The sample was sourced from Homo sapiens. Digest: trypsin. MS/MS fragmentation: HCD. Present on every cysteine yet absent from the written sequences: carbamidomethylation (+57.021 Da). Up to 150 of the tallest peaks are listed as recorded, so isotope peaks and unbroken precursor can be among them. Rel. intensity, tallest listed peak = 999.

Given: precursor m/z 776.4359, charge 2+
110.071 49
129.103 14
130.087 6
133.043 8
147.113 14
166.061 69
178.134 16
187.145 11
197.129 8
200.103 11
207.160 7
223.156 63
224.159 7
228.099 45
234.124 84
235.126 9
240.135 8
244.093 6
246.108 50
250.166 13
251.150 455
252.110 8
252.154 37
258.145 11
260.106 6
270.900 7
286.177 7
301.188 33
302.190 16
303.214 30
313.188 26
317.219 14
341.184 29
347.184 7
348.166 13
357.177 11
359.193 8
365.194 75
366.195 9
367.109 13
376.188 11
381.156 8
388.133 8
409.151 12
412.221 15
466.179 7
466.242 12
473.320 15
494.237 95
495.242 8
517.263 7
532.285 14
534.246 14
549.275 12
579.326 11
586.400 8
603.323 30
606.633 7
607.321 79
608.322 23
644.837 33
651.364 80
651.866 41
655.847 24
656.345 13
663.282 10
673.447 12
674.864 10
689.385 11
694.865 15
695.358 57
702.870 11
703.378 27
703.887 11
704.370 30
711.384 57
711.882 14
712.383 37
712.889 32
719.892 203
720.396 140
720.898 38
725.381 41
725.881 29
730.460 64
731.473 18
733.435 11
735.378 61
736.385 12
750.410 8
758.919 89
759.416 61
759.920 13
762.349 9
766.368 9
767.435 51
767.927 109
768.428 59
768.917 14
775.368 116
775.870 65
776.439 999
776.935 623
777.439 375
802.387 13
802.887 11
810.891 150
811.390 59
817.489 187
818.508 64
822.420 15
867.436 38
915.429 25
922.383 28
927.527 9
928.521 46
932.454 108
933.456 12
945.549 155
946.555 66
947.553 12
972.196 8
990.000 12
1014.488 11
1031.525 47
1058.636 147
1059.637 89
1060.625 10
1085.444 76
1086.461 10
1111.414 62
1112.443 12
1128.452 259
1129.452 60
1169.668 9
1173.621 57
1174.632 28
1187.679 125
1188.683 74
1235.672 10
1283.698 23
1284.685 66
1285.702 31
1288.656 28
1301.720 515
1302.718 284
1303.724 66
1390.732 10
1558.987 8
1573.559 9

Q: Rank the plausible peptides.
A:
  LHNELQSGSLRLGK (high)

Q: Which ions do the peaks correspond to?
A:
| m/z | ion |
|---|---|
| 110.071 | immonium H |
| 129.103 | y_1-H2O |
| 130.087 | y_1-NH3 |
| 147.113 | y_1 |
| 223.156 | a_2 |
| 224.159 | a_2 isotope |
| 240.135 | int GSL-H2O |
| 244.093 | int NE |
| 251.150 | b_2 |
| 252.110 | int HN |
| 252.154 | b_2 isotope |
| 258.145 | int GSL |
| 317.219 | y_3 |
| 347.184 | b_3-H2O |
| 348.166 | b_3-NH3 |
| 357.177 | int NEL |
| 365.194 | b_3 |
| 366.195 | b_3 isotope |
| 466.242 | a_4 |
| 473.320 | y_4 |
| 494.237 | b_4 |
| 495.242 | b_4 isotope |
| 579.326 | a_5 |
| 586.400 | y_5 |
| 607.321 | b_5 |
| 608.322 | b_5 isotope |
| 651.364 | y_12(2+) |
| 651.866 | y_12(2+) isotope |
| 674.864 | b_12(2+) |
| 694.865 | b_13-NH3(2+) |
| 703.378 | b_13(2+) |
| 711.384 | y_13-NH3(2+) |
| 711.882 | y_13-NH3(2+) isotope |
| 719.892 | y_13(2+) |
| 720.396 | y_13(2+) isotope |
| 720.898 | y_13(2+) 2nd isotope |
| 730.460 | y_7 |
| 735.378 | b_6 |
| 736.385 | b_6 isotope |
| 767.435 | p-H2O(2+) |
| 767.927 | p-NH3(2+) |
| 768.428 | p-NH3(2+) isotope |
| 776.439 | p(2+) |
| 776.935 | p(2+) isotope |
| 777.439 | p(2+) 2nd isotope |
| 817.489 | y_8 |
| 822.420 | b_7 |
| 928.521 | y_9-NH3 |
| 945.549 | y_9 |
| 946.555 | y_9 isotope |
| 947.553 | y_9 2nd isotope |
| 1058.636 | y_10 |
| 1059.637 | y_10 isotope |
| 1169.668 | y_11-H2O |
| 1187.679 | y_11 |
| 1188.683 | y_11 isotope |
| 1283.698 | y_12-H2O |
| 1284.685 | y_12-NH3 |
| 1301.720 | y_12 |
| 1302.718 | y_12 isotope |
| 1303.724 | y_12 2nd isotope |

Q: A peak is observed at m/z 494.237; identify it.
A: The ion b_4 gives the peak at m/z 494.237; it corresponds to the first 4 residues (LHNE), charge 1+.

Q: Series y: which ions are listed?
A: y1, y3, y4, y5, y7, y8, y9, y10, y11, y12 and y13.

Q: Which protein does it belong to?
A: RRP12-like protein (RRP12, Q5JTH9), residues 58 to 71.